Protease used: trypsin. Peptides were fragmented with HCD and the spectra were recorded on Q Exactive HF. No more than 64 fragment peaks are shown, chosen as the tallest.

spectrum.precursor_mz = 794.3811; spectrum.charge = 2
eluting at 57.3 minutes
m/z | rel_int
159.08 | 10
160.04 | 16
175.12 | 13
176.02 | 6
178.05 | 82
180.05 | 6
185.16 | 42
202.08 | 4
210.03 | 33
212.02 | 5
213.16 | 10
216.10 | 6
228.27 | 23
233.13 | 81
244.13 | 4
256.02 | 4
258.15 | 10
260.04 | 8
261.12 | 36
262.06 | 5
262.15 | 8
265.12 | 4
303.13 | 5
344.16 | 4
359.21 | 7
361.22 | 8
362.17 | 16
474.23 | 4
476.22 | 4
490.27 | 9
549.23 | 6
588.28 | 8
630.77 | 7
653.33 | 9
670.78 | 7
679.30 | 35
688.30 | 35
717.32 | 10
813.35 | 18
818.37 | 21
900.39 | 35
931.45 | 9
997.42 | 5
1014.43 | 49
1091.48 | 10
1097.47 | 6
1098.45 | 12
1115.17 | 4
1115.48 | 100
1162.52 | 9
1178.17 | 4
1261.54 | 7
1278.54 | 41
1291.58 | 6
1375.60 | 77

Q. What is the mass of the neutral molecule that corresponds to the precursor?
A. Applying (m/z − 1.00728) × 2 yields 1586.748 Da.

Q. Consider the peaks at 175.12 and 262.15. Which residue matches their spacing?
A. The observed gap, 87.03, agrees with the residue mass of serine (S), 87.03.

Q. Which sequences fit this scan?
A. IVPYTNSC[Carbamidomethyl]YEVSR
Chance of being right: 0.99

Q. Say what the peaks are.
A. 175.12 [y1+] | 185.16 [a2+] | 202.08 [internal NS] | 213.16 [b2+] | 216.10 [internal TN] | 233.13 [internal PY-CO] | 261.12 [internal PY] | 262.15 [y2+] | 265.12 [internal YT] | 303.13 [internal TNS] | 344.16 [internal PYT-H2O] | 361.22 [y3+] | 362.17 [internal PYT] | 490.27 [y4+] | 549.23 [y9-H2O++] | 630.77 [y10-H2O++] | 653.33 [y5+] | 679.30 [y11-H2O++] | 688.30 [y11++] | 813.35 [y6+] | 900.39 [y7+] | 997.42 [y8-NH3+] | 1014.43 [y8+] | 1097.47 [y9-H2O+] | 1098.45 [y9-NH3+] | 1115.48 [y9+] | 1278.54 [y10+] | 1375.60 [y11+]